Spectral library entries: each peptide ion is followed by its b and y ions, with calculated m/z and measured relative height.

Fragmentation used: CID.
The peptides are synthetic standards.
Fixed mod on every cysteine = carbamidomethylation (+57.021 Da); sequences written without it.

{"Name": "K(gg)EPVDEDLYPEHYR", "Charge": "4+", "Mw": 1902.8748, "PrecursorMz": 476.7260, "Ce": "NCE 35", "mz": [169.595, 175.119, 186.598, 235.124, 284.658, 288.805, 326.500, 338.182, 342.172, 351.172, 364.842, 372.188, 406.693, 407.856, 432.704, 446.198, 464.206, 469.241, 489.246, 511.572, 520.748, 522.907, 546.759, 554.586, 568.309, 602.280, 604.284, 611.280, 650.806, 668.794, 683.336, 701.337, 718.328, 766.854, 812.378, 927.405], "intensity": [1, 2, 1, 2, 9, 1, 2, 1, 22, 40, 11, 21, 32, 19, 51, 64, 18, 3, 51, 86, 12, 2, 100, 4, 32, 16, 1, 42, 4, 50, 14, 5, 2, 8, 2, 2], "ion": ["y2++", "y1", "b2++", "b3++", "b4++", "y6+++", "y7+++", "y2", "b5++", "y5++", "y8+++", "b2", "b6++", "y9+++", "y6++", "y10+++", "b7++", "b3", "y7++", "y12+++", "b8++", "b12+++", "y8++", "y13+++", "b4", "b9++", "y4", "y9++", "b10++", "y10++", "b5", "y5", "y11++", "y12++", "b6", "b7"]}

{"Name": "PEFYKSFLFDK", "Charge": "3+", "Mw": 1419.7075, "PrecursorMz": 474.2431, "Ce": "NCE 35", "mz": [147.113, 227.103, 261.650, 262.140, 333.168, 335.184, 374.171, 376.684, 378.700, 409.208, 442.747, 450.219, 506.761, 522.292, 524.279, 537.234, 580.295, 597.813, 637.808, 662.335, 665.329, 669.361, 752.361, 756.393, 884.488, 899.430, 1012.514, 1047.551], "intensity": [7, 34, 4, 7, 8, 1, 24, 12, 12, 34, 7, 8, 5, 57, 12, 26, 3, 100, 35, 78, 43, 31, 3, 42, 9, 1, 3, 1], "ion": ["y1", "b2", "y4++", "y2", "b5++", "y5++", "b3", "b6++", "y6++", "y3", "y7++", "b7++", "b8++", "y4", "y8++", "b4", "b9++", "y9++", "b10++", "y10++", "b5", "y5", "b6", "y6", "y7", "b7", "b8", "y8"]}

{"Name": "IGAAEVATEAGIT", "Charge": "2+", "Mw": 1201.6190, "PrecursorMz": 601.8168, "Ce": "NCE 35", "mz": [242.150, 290.171, 313.187, 361.208, 442.230, 490.251, 541.298, 591.298, 612.335, 662.336, 713.383, 761.404, 842.425, 890.447, 913.463, 970.484, 1083.568], "intensity": [3, 3, 3, 12, 18, 27, 55, 21, 24, 27, 21, 15, 27, 3, 18, 100, 61], "ion": ["b3", "y3", "b4", "y4", "b5", "y5", "b6", "y6", "b7", "y7", "b8", "y8", "b9", "y9", "b10", "b11", "b12"]}

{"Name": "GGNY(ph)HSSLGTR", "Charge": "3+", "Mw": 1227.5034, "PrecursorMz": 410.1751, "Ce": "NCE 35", "mz": [175.119, 223.640, 229.093, 267.156, 276.167, 305.094, 310.672, 333.188, 348.611, 379.201, 392.127, 446.272, 448.669, 472.123, 477.179, 500.716, 527.703, 533.304, 557.737, 586.248, 609.182, 620.336, 696.214, 783.246], "intensity": [6, 7, 2, 10, 5, 15, 4, 59, 9, 10, 39, 20, 6, 4, 3, 22, 6, 16, 100, 4, 4, 8, 3, 3], "ion": ["y1", "y4++", "b3", "y5++", "y2", "b5++", "y6++", "y3", "b6++", "y7++", "b7++", "y4", "b8++", "b4", "b9++", "y8++", "b10++", "y5", "y9++", "y10++", "b5", "y6", "b6", "b7"]}